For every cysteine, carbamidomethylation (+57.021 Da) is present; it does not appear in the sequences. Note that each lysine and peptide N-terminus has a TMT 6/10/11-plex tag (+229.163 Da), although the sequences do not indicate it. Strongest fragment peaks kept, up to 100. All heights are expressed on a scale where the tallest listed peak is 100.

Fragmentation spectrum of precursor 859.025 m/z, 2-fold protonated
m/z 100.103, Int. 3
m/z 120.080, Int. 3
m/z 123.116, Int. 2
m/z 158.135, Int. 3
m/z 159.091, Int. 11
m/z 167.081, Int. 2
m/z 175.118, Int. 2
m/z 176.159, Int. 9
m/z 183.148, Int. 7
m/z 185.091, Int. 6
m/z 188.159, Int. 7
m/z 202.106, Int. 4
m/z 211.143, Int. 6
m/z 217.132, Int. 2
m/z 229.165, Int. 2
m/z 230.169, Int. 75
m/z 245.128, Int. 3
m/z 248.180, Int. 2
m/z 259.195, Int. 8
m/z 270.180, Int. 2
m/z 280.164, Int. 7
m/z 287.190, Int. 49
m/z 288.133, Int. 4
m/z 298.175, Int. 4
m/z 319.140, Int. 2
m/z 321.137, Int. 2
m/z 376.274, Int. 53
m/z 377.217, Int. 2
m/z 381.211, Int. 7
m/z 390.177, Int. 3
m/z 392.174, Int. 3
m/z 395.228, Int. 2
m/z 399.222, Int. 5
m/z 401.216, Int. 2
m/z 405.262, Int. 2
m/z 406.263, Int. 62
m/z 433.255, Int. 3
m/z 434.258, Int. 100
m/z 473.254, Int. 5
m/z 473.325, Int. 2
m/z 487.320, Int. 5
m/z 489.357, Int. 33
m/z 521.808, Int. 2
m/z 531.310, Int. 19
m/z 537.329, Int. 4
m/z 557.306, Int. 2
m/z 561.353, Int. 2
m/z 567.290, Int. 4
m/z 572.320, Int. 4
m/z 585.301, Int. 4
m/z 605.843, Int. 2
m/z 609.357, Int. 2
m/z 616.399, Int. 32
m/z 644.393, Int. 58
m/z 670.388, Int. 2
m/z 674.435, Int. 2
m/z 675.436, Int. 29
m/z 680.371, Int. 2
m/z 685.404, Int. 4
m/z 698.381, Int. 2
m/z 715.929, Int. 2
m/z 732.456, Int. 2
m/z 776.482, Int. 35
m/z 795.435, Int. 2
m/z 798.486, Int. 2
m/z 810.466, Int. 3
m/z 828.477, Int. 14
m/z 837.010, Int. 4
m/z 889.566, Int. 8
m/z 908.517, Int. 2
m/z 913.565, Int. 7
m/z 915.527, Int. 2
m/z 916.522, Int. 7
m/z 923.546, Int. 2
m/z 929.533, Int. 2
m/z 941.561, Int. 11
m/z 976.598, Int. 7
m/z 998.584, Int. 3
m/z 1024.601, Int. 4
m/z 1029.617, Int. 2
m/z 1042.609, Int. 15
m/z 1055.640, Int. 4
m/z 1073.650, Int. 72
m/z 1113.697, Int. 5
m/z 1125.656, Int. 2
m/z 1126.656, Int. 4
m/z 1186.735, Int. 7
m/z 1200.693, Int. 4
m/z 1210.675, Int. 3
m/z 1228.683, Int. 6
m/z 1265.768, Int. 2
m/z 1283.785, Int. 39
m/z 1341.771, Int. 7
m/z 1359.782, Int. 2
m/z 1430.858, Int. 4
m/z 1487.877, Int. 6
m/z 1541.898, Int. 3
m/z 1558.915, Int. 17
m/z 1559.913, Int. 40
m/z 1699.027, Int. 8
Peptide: GFPLPSITWLK [0.99]
Chemical formula: C79[13C]8H135N15[15N]2O18
Calculated monoisotopic mass: 1716.0380 Da
Backbone bonds with an ion: 10 of 10
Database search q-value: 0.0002
Neutral mass: 1716.035 Da
Identified fragments: 434.258 [b_2+], 230.169 [intact tag], 1073.650 [y_7+], 406.263 [a_2+], 644.393 [b_4+], 376.274 [y_1+], 287.190 [b_1+], 1283.785 [y_9+], 776.482 [y_4+], 489.357 [y_2+], 616.399 [a_4+], 675.436 [y_3+], 531.310 [b_3+], 1042.609 [b_8+], 828.477 [b_6+], 159.091 [imm W], 941.561 [b_7+], 259.195 [a_1+], 889.566 [y_5+], 280.164 [internal-LPS-H2O], 1186.735 [y_8+], 1341.771 [b_10+], 976.598 [y_6+], 913.565 [a_7+], 183.148 [internal-PL-CO], 185.091 [internal-PS], 211.143 [internal-PL], 1228.683 [b_9+], 399.222 [internal-PSIT], 1055.640 [y_7-H2O+], 298.175 [internal-LPS], 585.301 [internal-PSITW], 1200.693 [a_9+], 1430.858 [y_10+], 1024.601 [b_8-H2O+], 288.133 [internal-TW], 537.329 [y_7++], 810.466 [b_6-H2O+], 120.080 [imm F], 1210.675 [b_9-H2O+], 245.128 [internal-FP], 923.546 [b_7-H2O+], 609.357 [internal-PLPSIT], 167.081 [internal-PS-H2O], 698.381 [internal-PSITWL], 1265.768 [y_9-H2O+], 217.132 [internal-FP-CO], 395.228 [internal-PLPS], 401.216 [internal-ITW], 715.929 [y_10++]

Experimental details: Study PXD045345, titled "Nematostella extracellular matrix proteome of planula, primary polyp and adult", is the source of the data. Sample source (organism): Nematostella vectensis. Conditions of this sample: material: decellularized mesoglea (extracellular matrix). Digestion protease: trypsin. The peptides were measured on Q Exactive.